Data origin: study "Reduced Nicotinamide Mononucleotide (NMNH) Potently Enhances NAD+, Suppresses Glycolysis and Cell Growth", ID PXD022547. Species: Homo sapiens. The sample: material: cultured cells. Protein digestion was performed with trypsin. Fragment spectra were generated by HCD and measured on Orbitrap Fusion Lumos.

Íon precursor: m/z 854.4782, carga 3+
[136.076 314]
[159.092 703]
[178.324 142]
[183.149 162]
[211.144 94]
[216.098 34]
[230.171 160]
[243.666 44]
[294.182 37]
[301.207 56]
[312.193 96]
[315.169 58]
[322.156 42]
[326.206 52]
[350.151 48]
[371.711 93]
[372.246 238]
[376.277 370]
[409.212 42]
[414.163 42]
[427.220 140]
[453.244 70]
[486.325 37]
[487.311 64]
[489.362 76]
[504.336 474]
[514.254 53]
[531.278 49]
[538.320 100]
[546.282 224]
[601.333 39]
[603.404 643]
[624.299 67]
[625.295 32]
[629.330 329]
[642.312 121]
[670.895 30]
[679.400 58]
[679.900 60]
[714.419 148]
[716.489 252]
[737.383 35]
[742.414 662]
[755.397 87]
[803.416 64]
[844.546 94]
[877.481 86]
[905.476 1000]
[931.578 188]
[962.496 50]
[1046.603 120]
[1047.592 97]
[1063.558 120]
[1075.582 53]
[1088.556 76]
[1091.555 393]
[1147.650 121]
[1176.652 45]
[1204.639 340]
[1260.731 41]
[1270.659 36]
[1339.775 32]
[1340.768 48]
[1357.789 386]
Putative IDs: {"(tmt)-AAPC(cam)IYWLPLTDSQIVQK(tmt)": "very strong"}
Calculated mass: 2560.4129 Da
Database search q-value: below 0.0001
Protein: Apoptotic chromatin condensation inducer in the nucleus (ACIN1, Q9UKV3)
Residues: 1220-1237
Species: Homo sapiens
Neutral mass: 2560.413 Da
Order not shown by the fragments: P3-C4
Peaks accounted for:
[136.076 314] Y immonium
[159.092 703] W immonium
[178.324 142] ?
[183.149 162] internal-LP-CO
[211.144 94] internal-LP
[216.098 34] internal-SQ
[230.171 160] tag ion
[243.666 44] ?
[294.182 37] internal-PLT-H2O
[301.207 56] b1
[312.193 96] internal-PLT
[315.169 58] ?
[322.156 42] internal-YW-CO
[326.206 52] ?
[350.151 48] internal-YW
[371.711 93] ?
[372.246 238] b2
[376.277 370] y1
[409.212 42] ?
[414.163 42] ?
[427.220 140] internal-PLTD
[453.244 70] ?
[486.325 37] y2-H2O
[487.311 64] y2-NH3
[489.362 76] ?
[504.336 474] y2
[514.254 53] internal-PLTDS
[531.278 49] ?
[538.320 100] ?
[546.282 224] ?
[601.333 39] a4
[603.404 643] y3
[624.299 67] ?
[625.295 32] ?
[629.330 329] b4
[642.312 121] internal-PLTDSQ
[670.895 30] ?
[679.400 58] y10^2
[679.900 60] y10^2+i
[714.419 148] a5
[716.489 252] y4
[737.383 35] ?
[742.414 662] b5
[755.397 87] ?
[803.416 64] ?
[844.546 94] y5
[877.481 86] a6
[905.476 1000] b6
[931.578 188] y6
[962.496 50] ?
[1046.603 120] y7
[1047.592 97] ?
[1063.558 120] a7
[1075.582 53] ?
[1088.556 76] ?
[1091.555 393] b7
[1147.650 121] y8
[1176.652 45] a8
[1204.639 340] b8
[1260.731 41] y9
[1270.659 36] ?
[1339.775 32] y10-H2O
[1340.768 48] y10-NH3
[1357.789 386] y10